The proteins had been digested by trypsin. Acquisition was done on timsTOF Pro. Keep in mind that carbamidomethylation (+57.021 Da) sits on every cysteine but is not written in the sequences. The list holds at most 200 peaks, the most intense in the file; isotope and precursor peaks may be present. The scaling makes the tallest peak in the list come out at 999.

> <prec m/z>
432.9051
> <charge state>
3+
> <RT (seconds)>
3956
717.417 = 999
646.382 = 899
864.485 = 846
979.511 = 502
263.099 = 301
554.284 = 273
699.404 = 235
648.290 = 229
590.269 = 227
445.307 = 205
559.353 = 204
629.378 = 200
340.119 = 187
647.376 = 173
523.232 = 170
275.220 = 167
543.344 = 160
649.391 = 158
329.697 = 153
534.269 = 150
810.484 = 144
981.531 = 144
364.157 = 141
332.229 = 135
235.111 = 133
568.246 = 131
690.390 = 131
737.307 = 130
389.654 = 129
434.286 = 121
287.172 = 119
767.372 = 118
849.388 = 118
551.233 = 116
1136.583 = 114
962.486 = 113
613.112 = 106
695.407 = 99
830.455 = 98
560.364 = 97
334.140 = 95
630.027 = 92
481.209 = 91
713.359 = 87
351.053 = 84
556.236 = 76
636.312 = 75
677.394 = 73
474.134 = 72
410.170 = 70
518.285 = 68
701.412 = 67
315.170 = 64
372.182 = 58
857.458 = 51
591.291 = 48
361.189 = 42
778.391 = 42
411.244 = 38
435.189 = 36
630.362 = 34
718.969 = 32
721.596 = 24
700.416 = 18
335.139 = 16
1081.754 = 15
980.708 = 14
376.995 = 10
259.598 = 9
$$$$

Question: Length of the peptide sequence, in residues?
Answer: It contains 12 residues.

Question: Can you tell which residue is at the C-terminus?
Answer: Residue: lysine (K).

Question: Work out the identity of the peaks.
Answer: 332.229 -> y3 +GKK, 445.307 -> y4 +L, 559.353 -> y5 +N, 646.382 -> y6 +S, 717.417 -> y7 +A, 864.485 -> y8 +F, 979.511 -> y9 +D, 699.404 -> y7-H2O, 962.486 -> y9-NH3, 263.099 -> FD internal, 372.182 -> SNLG internal, 410.170 -> FDF internal

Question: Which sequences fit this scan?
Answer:
1. GLFDFASNLGKK (prob. 99%)

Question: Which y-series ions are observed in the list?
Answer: y3, y4, y5, y6, y7, y8 and y9.

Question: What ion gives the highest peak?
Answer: At m/z 717.417: y7, corresponding to the last 7 residues (ASNLGKK), charge 1+.

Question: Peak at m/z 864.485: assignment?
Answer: It is y8 at m/z 864.485: the last 8 residues (FASNLGKK), charge 1+.